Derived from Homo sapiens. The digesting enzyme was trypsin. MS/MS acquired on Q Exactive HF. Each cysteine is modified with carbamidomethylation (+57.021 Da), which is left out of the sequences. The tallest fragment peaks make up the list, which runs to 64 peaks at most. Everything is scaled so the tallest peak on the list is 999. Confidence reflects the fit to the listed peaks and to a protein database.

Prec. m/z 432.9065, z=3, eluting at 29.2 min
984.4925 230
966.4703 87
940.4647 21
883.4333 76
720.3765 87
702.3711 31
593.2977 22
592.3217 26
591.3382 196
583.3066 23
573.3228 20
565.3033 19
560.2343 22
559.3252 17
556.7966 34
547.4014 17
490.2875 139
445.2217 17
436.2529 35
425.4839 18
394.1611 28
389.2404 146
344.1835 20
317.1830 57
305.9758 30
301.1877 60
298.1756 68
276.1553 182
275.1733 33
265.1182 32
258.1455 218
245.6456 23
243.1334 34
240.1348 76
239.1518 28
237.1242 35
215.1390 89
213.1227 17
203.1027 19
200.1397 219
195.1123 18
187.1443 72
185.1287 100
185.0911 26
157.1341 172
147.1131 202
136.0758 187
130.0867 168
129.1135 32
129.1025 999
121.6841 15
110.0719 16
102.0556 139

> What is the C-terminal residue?
Lysine, i.e. K.

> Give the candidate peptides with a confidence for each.
LAKTYETTLEK
Match probability: 0.99
Runners-up: none

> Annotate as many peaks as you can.
102.0556 immonium E
129.1025 y1-H2O
130.0867 y1-NH3
136.0758 immonium Y
147.1131 y1
157.1341 a2
185.0911 int(TT-H2O)
185.1287 b2
187.1443 int(TL-CO)
200.1397 int(AK)
203.1027 int(TT)
215.1390 int(TL)
237.1242 int(TY-CO)
243.1334 int(LE)
245.6456 y4++
258.1455 y2-H2O
265.1182 int(TY)
276.1553 y2
301.1877 int(AKT)
344.1835 int(TLE)
389.2404 y3
394.1611 int(TYE)
490.2875 y4
556.7966 y9++
559.3252 b5-H2O
573.3228 y5-H2O
583.3066 y10-H2O++
591.3382 y5
592.3217 y10++
702.3711 y6-H2O
720.3765 y6
883.4333 y7
966.4703 y8-H2O
984.4925 y8

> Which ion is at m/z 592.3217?
m/z 592.3217 represents y10++, namely the last 10 residues (AKTYETTLEK), charge 2+.

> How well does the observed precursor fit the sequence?
The error is +0.3 ppm, given a calculated m/z of 432.9064.

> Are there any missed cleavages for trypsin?
1 missed, following K3.

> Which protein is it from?
Albumin (ALB, P02768), residues 373 to 383.